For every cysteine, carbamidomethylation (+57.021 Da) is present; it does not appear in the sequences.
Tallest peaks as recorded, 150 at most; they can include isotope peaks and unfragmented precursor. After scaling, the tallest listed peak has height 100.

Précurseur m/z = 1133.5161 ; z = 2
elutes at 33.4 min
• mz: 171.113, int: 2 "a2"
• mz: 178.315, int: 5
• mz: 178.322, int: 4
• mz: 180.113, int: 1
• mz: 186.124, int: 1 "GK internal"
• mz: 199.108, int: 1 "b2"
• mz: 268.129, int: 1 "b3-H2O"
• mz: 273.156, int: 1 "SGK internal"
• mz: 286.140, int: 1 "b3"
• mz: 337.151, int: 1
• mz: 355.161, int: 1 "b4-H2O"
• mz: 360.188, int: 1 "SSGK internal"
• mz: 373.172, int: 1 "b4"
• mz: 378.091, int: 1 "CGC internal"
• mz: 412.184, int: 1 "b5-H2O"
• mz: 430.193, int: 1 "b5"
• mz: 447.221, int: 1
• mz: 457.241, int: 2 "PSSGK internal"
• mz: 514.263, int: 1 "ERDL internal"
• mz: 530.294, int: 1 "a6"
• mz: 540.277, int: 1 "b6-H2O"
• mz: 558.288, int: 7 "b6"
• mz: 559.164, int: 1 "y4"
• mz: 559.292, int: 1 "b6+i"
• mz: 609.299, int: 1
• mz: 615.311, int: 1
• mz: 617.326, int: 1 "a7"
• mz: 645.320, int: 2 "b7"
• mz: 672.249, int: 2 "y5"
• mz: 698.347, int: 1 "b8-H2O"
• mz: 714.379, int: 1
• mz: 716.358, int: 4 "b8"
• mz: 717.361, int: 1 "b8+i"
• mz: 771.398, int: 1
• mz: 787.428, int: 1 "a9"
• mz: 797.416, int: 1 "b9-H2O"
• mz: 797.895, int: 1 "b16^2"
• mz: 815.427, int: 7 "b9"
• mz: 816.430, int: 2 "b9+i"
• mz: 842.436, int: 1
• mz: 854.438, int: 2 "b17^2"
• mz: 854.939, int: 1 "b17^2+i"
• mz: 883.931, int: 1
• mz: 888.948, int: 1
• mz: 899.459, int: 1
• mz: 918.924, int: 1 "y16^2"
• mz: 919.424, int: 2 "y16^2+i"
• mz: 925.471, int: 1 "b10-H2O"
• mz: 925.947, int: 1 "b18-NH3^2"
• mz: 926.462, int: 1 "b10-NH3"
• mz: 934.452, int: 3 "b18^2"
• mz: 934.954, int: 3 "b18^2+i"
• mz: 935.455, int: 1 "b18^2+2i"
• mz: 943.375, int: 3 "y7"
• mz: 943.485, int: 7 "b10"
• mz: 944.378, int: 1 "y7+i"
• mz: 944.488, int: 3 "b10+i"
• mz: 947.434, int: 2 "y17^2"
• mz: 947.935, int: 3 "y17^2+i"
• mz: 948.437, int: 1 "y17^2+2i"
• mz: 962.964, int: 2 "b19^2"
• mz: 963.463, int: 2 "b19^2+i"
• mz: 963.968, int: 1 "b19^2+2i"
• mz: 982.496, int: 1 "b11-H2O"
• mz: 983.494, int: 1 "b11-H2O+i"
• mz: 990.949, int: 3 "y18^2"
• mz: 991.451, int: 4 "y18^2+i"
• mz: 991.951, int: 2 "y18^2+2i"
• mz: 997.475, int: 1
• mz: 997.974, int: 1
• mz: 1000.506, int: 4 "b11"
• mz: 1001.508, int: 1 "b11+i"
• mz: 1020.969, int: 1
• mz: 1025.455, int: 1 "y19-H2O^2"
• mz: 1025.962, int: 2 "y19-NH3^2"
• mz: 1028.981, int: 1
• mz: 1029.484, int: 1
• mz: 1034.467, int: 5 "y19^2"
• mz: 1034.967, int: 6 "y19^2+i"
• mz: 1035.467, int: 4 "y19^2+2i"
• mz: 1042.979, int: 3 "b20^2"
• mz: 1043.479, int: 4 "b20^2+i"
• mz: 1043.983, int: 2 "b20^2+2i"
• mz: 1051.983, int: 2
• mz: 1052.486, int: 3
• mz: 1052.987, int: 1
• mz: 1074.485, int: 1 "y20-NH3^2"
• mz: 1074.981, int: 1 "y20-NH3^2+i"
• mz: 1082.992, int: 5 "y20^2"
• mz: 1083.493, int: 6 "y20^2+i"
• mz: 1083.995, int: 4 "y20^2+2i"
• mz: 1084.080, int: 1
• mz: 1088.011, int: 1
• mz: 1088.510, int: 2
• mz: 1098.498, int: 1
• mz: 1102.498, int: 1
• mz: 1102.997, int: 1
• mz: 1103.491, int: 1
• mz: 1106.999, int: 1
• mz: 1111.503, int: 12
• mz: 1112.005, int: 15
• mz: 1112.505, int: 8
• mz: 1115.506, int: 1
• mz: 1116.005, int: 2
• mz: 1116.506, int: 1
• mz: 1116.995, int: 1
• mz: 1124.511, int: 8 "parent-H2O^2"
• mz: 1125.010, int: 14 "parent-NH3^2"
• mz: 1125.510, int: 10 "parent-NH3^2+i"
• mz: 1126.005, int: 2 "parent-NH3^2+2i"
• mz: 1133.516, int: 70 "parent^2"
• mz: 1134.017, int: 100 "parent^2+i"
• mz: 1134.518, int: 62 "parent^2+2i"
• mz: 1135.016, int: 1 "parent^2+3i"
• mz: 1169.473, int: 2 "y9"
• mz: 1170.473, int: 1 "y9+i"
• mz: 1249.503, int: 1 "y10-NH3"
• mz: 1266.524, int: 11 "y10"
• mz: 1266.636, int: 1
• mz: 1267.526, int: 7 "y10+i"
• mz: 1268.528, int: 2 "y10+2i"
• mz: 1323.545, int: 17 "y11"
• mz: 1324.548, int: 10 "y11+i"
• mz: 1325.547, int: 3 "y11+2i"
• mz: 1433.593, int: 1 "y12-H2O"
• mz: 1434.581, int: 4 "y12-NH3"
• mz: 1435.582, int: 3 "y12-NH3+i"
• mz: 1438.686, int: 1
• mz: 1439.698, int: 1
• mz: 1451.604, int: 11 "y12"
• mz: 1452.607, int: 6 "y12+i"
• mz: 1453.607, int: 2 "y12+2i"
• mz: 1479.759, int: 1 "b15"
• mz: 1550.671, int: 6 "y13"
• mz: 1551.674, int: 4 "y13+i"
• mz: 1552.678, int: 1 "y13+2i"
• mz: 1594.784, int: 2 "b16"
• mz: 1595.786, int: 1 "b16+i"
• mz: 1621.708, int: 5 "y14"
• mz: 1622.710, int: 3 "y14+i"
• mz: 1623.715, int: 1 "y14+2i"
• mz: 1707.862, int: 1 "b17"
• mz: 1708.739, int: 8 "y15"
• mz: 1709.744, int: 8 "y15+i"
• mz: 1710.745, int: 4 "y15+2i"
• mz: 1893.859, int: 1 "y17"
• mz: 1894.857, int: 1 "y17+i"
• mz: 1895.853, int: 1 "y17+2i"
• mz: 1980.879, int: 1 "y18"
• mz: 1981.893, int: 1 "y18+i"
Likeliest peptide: TPSSGKSAVQGPPERDLCGCY, 99%
Chemical formula: C93H148N28O34S2 | Monoisotopic mass: 2265.0154 Da | Error: +1.0 ppm | Bonds covered: 19 of 20 | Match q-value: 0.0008 | Precursor neutral mass: 2265.018 Da

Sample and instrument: The sample is from Homo sapiens. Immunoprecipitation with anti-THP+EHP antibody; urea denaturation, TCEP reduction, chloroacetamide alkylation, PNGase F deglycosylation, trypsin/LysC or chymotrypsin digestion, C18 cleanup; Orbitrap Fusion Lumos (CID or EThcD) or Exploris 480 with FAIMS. Recorded for this sample: method: Orbitrap Fusion Lumos, chymotrypsin digest, EThcD. The protease used was chymotrypsin. The data were collected using HCD fragmentation.